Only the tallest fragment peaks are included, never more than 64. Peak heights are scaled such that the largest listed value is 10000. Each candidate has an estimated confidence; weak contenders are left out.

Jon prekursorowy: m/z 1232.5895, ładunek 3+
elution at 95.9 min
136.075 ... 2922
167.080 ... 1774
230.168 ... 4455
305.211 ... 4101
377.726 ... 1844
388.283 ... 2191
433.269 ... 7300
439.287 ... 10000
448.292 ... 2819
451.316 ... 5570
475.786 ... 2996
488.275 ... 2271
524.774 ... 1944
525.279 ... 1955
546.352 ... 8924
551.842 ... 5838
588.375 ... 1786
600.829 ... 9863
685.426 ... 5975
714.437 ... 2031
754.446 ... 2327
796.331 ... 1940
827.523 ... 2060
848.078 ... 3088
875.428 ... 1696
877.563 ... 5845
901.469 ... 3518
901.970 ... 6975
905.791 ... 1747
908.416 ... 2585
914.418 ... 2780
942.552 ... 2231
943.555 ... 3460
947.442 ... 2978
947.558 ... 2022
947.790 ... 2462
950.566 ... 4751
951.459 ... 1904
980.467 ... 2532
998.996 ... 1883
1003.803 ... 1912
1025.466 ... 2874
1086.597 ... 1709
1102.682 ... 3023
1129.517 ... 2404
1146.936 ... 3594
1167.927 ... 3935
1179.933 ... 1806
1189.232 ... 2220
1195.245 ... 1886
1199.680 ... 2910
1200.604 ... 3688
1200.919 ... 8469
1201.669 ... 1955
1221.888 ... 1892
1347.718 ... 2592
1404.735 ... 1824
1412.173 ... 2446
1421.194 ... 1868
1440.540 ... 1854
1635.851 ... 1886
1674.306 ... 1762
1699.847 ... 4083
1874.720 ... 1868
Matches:
1. [+304.2071]-QLPALDGSLM[+15.9949]GPES[+79.9663]PPAQEEEAPVS[+79.9663]PHK[+304.2071], probability 0.90
Molecular formula: C142[13C]14H251N35[15N]4O57P2S
Precursor mass error: -0.6 ppm
Order not shown by the fragments: P3-A4, G7-S8, M10-A22, P23-S25
Fragment annotation:
mz,ion
305.211,cleaved tag
377.726,y4-H3PO4++
433.269,b1
451.316,y1
475.786,y6-H3PO4++
524.774,y6++
525.279,y6++ M+1
546.352,b2
588.375,y2
685.426,y3
714.437,b4
754.446,y4-H3PO4
827.523,b5
901.469,y14-H3PO4++
901.970,y14-H3PO4++ M+1
942.552,b6
950.566,y6-H3PO4
1086.597,b8
1199.680,b9

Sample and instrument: The study covers Homo sapiens and Bos taurus. Peptides were generated by digestion with trypsin. MS instrument: Orbitrap Ascend | fragmentation: HCD.